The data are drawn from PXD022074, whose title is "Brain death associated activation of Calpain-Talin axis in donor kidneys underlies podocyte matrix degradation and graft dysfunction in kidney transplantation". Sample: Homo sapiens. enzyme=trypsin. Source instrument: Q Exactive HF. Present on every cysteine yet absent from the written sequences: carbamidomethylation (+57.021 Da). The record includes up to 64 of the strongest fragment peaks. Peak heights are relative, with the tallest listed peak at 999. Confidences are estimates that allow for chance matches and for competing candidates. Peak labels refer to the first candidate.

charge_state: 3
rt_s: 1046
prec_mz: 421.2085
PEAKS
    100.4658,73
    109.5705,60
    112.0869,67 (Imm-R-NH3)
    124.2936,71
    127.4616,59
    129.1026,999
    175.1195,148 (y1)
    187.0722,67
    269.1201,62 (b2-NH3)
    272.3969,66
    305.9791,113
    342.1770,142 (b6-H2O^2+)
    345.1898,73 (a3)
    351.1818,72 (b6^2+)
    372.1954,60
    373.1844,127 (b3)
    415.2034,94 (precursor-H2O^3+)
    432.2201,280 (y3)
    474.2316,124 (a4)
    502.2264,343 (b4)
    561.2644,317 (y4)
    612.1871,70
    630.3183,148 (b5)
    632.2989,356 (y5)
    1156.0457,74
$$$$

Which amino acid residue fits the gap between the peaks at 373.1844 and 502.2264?
Here the gap is 129.0420, a match for glutamate (E) with its residue mass of 129.0426.

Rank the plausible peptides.
* RESEKAEQER	99%

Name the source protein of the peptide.
Isoform 2 of Epidermal growth factor receptor substrate 15-like 1 (EPS15L1, Q9UBC2-2), residues 875 to 884.

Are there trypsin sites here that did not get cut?
It contains 2, located after R1 and K5.

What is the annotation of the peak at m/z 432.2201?
The ion observed at m/z 432.2201 is y3. It represents the last 3 residues (QER), charge 1+.